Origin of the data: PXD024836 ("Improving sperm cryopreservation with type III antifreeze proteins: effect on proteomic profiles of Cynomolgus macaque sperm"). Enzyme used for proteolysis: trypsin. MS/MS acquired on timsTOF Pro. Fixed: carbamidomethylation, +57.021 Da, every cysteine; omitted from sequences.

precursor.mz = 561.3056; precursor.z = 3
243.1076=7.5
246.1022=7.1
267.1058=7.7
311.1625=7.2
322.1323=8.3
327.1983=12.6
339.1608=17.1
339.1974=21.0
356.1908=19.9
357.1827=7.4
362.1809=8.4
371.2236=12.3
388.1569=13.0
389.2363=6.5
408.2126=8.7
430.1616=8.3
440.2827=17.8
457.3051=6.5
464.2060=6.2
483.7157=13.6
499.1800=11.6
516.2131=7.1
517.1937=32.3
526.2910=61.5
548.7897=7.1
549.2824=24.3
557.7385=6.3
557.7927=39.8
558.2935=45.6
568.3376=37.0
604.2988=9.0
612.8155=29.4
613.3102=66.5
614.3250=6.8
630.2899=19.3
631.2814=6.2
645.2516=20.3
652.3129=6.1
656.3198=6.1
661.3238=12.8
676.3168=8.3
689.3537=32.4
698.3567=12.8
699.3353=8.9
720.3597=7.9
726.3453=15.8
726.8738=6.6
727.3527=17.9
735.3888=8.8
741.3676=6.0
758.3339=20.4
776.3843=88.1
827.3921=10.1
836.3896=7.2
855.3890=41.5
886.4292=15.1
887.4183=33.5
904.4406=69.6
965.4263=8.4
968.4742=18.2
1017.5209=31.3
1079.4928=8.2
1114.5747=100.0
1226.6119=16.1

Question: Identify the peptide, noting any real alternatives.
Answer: LVLNQPLQSYHELK
Confidence in the match: 99%
Not ruled out: none in contention

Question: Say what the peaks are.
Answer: 243.11 internal-NQ, 267.11 internal-HE, 327.20 internal-VLN, 339.20 internal-QPL, 356.19 internal-LNQ, 371.22 y3-H2O, 388.16 internal-SYH, 389.24 y3, 440.28 b4, 516.21 internal-QSYH, 526.29 y4, 548.79 y9-H2O(2+), 549.28 y9-NH3(2+), 557.79 y9(2+), 558.29 y9(2+) isotope, 568.34 b5, 612.82 y10-H2O(2+), 613.31 y10-NH3(2+), 689.35 y5, 726.35 internal-PLQSYH, 726.87 y12-NH3(2+), 735.39 y12(2+), 776.38 y6, 886.43 y7-H2O, 887.42 y7-NH3, 904.44 y7, 1017.52 y8, 1114.57 y9

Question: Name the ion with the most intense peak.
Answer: m/z 1114.5747 is identified as y9, representing the last 9 residues (PLQSYHELK), charge 1+.